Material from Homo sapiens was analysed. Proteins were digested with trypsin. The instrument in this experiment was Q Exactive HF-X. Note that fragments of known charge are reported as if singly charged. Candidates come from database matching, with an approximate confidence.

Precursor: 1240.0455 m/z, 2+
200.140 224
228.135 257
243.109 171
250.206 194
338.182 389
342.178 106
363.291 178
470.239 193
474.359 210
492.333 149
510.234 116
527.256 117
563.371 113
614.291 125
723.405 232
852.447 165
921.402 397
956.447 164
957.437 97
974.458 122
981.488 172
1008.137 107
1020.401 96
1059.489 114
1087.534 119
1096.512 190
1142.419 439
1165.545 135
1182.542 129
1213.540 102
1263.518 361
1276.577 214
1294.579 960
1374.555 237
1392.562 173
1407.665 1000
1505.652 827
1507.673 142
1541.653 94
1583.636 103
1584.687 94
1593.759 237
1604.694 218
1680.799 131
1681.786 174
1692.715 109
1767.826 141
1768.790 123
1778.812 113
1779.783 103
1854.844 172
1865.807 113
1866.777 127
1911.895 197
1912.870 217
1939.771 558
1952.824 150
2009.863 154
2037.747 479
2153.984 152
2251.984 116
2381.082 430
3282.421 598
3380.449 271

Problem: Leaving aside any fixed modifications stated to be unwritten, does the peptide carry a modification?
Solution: Yes, this peptide carries phosphorylation on S13, carbamidomethylation on C17 and a SILAC label on K22.

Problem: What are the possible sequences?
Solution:
1. NINQGSSSSVIES(ph)DEEC(cam)AEIVK(+4) - very strong, 99%

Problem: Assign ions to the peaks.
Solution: 200.140: a2; 228.135: b2; 243.109: int NQ; 250.206: y2; 342.178: b3; 363.291: y3; 470.239: b4; 492.333: y4; 510.234: b5-NH3; 527.256: b5; 563.371: y5; 614.291: b6; 723.405: y6; 852.447: y7; 956.447: b10-H2O; 957.437: b10-NH3; 974.458: b10; 981.488: y8; 1087.534: b11; 1096.512: y9; 1165.545: y10-H3PO4; 1263.518: y10; 1294.579: y11-H3PO4; 1374.555: y11-H2O; 1392.562: y11; 1407.665: y12-H3PO4; 1505.652: y12; 1593.759: y14-H3PO4; 1604.694: y13; 1680.799: y15-H3PO4; 1767.826: y16-H3PO4; 1854.844: y17-H3PO4; 1865.807: y16; 1911.895: y18-H3PO4; 1952.824: y17; 2009.863: y18; 2153.984: y20-H3PO4; 2251.984: y20

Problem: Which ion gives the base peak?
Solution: The ion at m/z 1407.665 is y12-H3PO4, corresponding to the last 12 residues (IESDEECAEIVK), charge 1+ after loss of phosphoric acid.

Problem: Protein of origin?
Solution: Fanconi anemia group M protein (FANCM, Q8IYD8), residues 820 to 841.